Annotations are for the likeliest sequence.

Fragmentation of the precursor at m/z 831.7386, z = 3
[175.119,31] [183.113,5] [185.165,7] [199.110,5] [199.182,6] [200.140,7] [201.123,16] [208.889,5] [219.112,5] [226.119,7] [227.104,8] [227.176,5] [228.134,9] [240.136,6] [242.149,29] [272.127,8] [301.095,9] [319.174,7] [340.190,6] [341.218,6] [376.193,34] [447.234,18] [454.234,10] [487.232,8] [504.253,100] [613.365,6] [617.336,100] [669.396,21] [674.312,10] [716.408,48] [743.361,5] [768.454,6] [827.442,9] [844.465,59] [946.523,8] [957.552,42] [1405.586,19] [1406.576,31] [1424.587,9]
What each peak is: 175.119: y1+; 319.174: y3+; 376.193: y4+; 447.234: y5+; 504.253: y6+; 617.336: y7+; 716.408: y8+; 844.465: y9+; 957.552: y10+; 674.312: b7+; 487.232: y6-NH3+; 827.442: y9-NH3+; 240.136: b3-H2O+; 1405.586: b14-H2O+; 1406.576: b14-NH3+; 183.113: int(LS-H2O); 199.182: int(II-CO); 200.140: int(QV-CO); 201.123: int(LS); 227.176: int(II); 228.134: int(QV); 242.149: int(IQ); 341.218: int(IQV)
Ranking:
- ASVGDMLSNTEC[+57.0215]ASIIQVIGAGSGR | 90%
PTMs: carbamidomethylation on C12
Molecular formula: C101H173N31O38S2
Error: -2.4 ppm
Cleavages seen: 10 of 24
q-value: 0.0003

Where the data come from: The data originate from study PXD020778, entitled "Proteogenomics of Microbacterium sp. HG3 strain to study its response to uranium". Taxonomy: Microbacterium sp. Proteins were separated by SDS-PAGE, gel bands were excised and digested with trypsin, and peptides were analysed by nanoLC-MS/MS with a 180-min gradient on a Q Exactive HF. Conditions of this sample: strain: HG3. The digesting enzyme was trypsin. Instrument: Q Exactive HF.